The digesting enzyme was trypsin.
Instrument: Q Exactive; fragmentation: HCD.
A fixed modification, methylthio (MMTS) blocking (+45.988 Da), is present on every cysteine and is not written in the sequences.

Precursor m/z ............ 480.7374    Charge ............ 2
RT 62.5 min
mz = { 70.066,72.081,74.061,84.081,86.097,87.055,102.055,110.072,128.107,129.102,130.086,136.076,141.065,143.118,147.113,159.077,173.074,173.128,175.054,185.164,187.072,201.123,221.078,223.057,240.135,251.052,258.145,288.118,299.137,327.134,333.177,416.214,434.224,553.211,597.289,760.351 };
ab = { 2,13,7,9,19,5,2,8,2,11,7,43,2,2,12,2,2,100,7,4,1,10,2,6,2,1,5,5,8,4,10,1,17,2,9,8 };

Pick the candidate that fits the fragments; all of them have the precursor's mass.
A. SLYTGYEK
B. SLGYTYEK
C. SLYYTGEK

Answer C: SLYYTGEK.

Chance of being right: 99%
Fragment matches: Imm-T 74.06 | Imm-K-NH3 84.08 | Imm-L/I 86.10 | Imm-E 102.06 | y_1-H2O 129.10 | y_1-NH3 130.09 | Imm-Y 136.08 | internal-TG-H2O 141.07 | y_1 147.11 | internal-TG 159.08 | a_2 173.13 | internal-GE 187.07 | b_2 201.12 | y_2-H2O 258.15 | internal-TGE 288.12 | internal-YY-CO 299.14 | internal-YY 327.13 | y_3 333.18 | y_4-H2O 416.21 | y_4 434.22 | y_5 597.29 | y_6 760.35